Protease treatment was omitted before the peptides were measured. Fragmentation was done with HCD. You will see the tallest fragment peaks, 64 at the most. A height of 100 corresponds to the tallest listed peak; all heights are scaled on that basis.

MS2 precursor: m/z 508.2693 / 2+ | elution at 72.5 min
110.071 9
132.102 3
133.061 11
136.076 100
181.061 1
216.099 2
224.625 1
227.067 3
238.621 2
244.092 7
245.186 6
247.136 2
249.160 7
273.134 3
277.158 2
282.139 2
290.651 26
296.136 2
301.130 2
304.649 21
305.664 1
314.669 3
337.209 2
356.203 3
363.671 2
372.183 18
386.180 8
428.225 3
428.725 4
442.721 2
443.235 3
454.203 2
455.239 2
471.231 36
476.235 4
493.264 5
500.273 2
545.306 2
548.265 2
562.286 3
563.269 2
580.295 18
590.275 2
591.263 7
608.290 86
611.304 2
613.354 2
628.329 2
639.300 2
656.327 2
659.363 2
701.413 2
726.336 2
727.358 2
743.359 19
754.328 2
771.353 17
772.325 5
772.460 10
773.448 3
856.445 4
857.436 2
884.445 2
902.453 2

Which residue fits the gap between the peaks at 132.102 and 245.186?
The step is 113.084; leucine or isoleucine (L/I) has residue mass 113.084 and matches it.

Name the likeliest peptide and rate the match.
DQARHYLL
How sure: near certain

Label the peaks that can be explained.
mz,ion
132.102,y1
245.186,y2
545.306,y4
701.413,y5
244.092,b2
471.231,b4
608.290,b5
304.649,b5²⁺
771.353,b6
386.180,b6²⁺
884.445,b7
442.721,b7²⁺
227.067,b2-NH3
454.203,b4-NH3
590.275,b5-H2O
591.263,b5-NH3
296.136,b5-NH3²⁺
754.328,b6-NH3
216.099,a2
443.235,a4
580.295,a5
743.359,a6
856.445,a7
273.134,HY-CO internal
301.130,HY internal
356.203,QAR internal
493.264,QARH internal
110.071,imm(H)
136.076,imm(Y)

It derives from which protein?
Tetratricopeptide repeat protein 9C (TTC9C, Q8N5M4), residues 125 to 132.

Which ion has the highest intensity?
You are looking at imm(Y) at m/z 136.076, which corresponds to the immonium ion of tyrosine.